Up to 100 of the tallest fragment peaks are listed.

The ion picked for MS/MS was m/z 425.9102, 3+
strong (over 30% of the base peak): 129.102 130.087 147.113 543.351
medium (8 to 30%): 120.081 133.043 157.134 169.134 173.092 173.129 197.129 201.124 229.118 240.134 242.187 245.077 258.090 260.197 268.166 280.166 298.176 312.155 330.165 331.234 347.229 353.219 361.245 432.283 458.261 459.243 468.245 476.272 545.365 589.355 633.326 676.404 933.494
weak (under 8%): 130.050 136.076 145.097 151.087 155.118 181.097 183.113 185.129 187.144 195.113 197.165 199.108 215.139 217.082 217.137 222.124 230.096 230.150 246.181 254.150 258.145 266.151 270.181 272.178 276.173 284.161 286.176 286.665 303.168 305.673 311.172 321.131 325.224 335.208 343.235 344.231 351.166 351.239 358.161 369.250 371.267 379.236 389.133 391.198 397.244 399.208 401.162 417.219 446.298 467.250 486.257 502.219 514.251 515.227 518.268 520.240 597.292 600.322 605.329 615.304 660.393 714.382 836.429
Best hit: IKTPC[Carbamidomethyl]MLTAIK (prob. 0.99)
Modifications: carbamidomethylation on C5; Precursor mass error: -0.2 ppm; Intensity explained: 40%
Marked peaks: 147.113 y1, 260.197 y2, 331.234 y3, 432.283 y4, 545.365 y5, 676.404 y6, 836.429 y7, 933.494 y8, 467.250 y8++, 242.187 b2, 343.235 b3, 600.322 b5, 129.102 y1-H2O, 130.087 y1-NH3, 325.224 b3-H2O, 268.166 internal LTA-H2O, 286.176 internal LTA, 389.133 internal PC[Carbamidomethyl]M, 417.219 internal MLTA, 502.219 internal PC[Carbamidomethyl]ML, 133.043 imm(C(cam))

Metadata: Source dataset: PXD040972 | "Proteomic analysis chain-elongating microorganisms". Experimental condition: organism: Clostridium kluyveri-dominated enrichment culture; material: cell pellet; medium: mineral medium. Protein digestion was performed with trypsin. Spectra from Q Exactive, fragmentation method HCD.